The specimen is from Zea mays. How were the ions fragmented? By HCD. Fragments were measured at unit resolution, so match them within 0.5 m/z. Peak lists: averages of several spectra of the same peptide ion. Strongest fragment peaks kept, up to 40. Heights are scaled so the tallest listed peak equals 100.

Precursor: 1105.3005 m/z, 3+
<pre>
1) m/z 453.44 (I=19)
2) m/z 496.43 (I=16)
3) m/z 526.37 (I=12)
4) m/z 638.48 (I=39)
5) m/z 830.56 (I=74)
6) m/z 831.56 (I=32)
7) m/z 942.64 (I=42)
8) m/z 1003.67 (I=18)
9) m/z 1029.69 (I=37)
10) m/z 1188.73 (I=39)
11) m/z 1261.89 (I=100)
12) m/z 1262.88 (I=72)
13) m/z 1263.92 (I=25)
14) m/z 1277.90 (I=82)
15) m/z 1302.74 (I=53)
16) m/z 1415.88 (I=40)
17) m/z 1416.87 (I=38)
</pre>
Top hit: KLPLATPLAAATLPALNLELDTGSLPTLEELK, 60%
Fragment ions:
942.64 y8
1029.69 y9
1302.74 y12
1415.88 y13
453.44 b9++
1261.89 b13
1262.88 b13 M+1
1416.87 y13 M+1